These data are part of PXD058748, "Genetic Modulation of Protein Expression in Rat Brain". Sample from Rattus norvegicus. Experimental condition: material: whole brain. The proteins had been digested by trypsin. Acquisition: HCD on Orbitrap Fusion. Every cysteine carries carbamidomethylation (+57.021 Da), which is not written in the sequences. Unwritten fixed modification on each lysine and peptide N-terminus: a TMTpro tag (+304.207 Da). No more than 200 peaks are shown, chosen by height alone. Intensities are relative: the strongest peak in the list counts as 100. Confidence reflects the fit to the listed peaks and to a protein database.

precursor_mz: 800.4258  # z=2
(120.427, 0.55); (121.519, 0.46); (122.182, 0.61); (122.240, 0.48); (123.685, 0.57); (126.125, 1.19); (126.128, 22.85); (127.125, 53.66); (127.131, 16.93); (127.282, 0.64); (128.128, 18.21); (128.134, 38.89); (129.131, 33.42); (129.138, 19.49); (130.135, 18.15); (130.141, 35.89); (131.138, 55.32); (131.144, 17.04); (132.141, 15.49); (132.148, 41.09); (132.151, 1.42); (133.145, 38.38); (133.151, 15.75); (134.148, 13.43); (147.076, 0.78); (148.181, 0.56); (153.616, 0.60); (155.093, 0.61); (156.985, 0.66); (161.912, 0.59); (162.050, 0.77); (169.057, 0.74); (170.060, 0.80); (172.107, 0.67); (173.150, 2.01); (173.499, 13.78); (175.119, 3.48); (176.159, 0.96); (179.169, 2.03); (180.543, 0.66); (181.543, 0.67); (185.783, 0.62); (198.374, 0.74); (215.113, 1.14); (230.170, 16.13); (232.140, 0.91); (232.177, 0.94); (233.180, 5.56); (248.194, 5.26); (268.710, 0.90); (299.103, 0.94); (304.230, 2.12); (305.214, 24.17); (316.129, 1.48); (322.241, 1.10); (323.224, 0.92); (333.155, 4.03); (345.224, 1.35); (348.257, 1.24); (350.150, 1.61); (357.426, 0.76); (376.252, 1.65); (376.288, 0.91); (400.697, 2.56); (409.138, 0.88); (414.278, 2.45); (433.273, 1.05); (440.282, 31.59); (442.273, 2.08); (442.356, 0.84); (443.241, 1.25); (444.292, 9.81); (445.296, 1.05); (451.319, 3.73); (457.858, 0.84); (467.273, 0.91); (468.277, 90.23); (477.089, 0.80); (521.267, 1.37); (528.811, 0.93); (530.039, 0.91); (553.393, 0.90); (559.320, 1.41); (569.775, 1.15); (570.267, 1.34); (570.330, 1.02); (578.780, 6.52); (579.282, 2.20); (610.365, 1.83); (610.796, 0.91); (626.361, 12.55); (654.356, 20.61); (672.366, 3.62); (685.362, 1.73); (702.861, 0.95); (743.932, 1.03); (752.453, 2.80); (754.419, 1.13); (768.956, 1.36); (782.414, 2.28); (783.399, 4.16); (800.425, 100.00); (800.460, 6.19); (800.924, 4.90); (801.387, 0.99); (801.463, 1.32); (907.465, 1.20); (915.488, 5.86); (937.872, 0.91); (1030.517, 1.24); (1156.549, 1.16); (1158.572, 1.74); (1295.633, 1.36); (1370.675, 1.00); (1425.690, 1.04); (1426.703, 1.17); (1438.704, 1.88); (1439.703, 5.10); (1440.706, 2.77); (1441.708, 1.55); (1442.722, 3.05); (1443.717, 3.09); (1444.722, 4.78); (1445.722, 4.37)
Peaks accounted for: 175.119 [y1 +R]; 232.140 [y2 +G]; 345.224 [y3 +I]; 444.292 [y4 +V]; 559.320 [y5 +D]; 915.488 [y8 +DLQ]; 1030.517 [y9 +D]; 1158.572 [y10 +Q]; 442.273 [b1 +H]; 570.330 [b2 +Q]; 685.362 [b3 +D]; 521.267 [b6 2+ +DLQ]; 1156.549 [b7 +D]; 578.780 [b7 2+]; 215.113 [y2-NH3]; 569.775 [b7-H2O 2+]; 570.267 [b7-NH3 2+]; 414.278 [a1]; 800.425 [parent 2+]; 305.214 [whole tag]; 126.125 [tag reporter]; 126.128 [tag reporter]; 127.125 [tag reporter]; 127.131 [tag reporter]; 128.128 [tag reporter]; 128.134 [tag reporter]; 129.131 [tag reporter]; 129.138 [tag reporter]; 130.135 [tag reporter]; 130.141 [tag reporter]; 131.138 [tag reporter]; 131.144 [tag reporter]; 132.141 [tag reporter]; 132.148 [tag reporter]; 132.151 [tag reporter]; 133.145 [tag reporter]; 133.151 [tag reporter]; 134.148 [tag reporter]; 445.296 [y4 isotope]; 579.282 [b7 2+ isotope]; 800.924 [parent 2+ isotope]
Candidate: HQDDLQDVIGR
Conf.: 0.90
Modifications: only the fixed ones; Elemental formula: C61[13C]7H111N19[15N]2O23; Bond coverage: 8 of 10; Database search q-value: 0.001; Order not fixed by the main ion series: D4-Q6